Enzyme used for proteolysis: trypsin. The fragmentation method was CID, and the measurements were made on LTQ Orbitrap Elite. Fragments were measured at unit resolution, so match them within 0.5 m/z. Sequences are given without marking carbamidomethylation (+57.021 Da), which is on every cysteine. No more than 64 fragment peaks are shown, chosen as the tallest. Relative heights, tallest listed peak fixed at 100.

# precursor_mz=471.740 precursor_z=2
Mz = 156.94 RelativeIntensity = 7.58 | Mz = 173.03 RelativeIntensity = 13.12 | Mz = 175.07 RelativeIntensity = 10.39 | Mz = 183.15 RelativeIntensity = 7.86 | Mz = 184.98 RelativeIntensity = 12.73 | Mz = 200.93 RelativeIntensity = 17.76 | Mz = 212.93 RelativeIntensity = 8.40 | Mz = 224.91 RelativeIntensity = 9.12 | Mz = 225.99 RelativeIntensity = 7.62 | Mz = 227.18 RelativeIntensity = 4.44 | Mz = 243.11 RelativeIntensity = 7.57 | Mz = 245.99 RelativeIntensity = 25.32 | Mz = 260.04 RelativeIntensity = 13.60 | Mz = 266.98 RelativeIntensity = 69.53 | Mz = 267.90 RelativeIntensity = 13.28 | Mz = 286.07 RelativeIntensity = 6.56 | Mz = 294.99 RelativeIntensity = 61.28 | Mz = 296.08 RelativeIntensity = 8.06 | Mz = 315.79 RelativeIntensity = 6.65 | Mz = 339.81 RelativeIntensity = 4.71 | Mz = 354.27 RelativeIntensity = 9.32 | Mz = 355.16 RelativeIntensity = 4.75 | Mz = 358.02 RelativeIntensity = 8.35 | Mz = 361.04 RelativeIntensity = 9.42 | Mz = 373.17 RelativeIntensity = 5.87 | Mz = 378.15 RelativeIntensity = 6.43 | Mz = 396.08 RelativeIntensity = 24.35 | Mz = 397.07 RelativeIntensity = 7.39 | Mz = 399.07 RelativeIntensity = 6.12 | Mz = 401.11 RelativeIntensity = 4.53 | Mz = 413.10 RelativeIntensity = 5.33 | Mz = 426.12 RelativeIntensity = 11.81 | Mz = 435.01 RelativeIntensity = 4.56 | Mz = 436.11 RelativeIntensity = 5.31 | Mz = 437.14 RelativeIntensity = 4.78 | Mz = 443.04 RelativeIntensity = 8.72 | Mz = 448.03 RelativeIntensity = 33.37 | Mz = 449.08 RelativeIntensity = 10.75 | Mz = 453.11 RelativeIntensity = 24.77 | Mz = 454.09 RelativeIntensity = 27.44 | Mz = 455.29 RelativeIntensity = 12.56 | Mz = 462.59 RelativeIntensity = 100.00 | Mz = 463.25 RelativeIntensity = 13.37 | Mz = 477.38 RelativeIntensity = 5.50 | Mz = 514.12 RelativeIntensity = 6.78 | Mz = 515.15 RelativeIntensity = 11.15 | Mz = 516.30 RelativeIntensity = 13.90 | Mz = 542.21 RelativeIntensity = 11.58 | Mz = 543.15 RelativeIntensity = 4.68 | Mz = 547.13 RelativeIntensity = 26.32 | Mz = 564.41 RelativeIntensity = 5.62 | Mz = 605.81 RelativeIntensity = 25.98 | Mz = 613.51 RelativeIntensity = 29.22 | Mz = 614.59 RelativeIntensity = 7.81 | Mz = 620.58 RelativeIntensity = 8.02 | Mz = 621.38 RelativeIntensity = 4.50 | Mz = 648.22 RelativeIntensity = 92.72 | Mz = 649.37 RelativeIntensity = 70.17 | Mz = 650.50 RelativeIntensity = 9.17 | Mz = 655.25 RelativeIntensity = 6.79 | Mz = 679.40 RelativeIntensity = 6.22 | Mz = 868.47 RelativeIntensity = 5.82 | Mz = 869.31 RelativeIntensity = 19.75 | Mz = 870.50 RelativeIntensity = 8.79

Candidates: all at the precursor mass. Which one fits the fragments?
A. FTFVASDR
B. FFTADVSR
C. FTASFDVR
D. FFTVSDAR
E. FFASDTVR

FFTVSDAR (D). b and y ions matched: 5 for A, 6 for B, 1 for C, 9 for D and 5 for E.

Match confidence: almost certain, 99%
Fragment assignments: y1-H2O at 156.94 | y1 at 175.07 | y2 at 245.99 | a2 at 266.98 | b2 at 294.99 | y3 at 361.04 | b3-H2O at 378.15 | b3 at 396.08 | b3 isotope at 397.07 | y4 at 448.03 | y4 isotope at 449.08 | precursor-H2O 2+ at 462.59 | y5 at 547.13 | y6 at 648.22